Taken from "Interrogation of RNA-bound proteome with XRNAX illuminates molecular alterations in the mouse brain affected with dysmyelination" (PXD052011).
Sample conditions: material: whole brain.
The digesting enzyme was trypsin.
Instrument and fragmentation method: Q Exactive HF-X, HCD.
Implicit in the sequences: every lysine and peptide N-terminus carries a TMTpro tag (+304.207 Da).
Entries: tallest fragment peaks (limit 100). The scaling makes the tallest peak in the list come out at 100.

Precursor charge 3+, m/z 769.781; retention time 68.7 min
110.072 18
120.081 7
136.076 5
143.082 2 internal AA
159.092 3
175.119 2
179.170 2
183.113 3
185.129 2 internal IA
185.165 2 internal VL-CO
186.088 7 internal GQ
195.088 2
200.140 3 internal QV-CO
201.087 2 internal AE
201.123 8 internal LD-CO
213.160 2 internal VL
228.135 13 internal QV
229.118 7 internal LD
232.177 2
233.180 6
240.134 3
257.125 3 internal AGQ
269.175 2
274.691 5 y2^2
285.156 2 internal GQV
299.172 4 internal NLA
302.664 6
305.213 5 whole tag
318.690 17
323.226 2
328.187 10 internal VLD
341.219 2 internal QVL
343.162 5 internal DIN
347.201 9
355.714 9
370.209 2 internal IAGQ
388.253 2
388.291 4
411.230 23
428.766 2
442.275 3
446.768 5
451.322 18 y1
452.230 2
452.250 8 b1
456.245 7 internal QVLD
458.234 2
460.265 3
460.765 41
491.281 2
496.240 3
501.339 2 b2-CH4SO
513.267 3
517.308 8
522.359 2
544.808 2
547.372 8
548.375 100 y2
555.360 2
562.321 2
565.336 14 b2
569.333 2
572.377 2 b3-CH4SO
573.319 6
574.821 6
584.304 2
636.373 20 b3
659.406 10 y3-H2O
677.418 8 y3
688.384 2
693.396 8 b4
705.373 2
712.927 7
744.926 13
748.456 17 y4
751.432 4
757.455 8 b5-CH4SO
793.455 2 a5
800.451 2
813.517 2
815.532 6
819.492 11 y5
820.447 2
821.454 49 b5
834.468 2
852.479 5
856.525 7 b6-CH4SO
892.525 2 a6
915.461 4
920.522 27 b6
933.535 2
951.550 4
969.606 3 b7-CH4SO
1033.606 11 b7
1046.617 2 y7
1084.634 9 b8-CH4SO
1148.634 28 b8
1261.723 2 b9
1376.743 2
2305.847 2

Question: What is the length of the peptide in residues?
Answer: The peptide is 16 residues long.

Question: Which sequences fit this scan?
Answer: M[Oxidation]IAGQVLDINLAAEPK
Confidence in the match: 0.99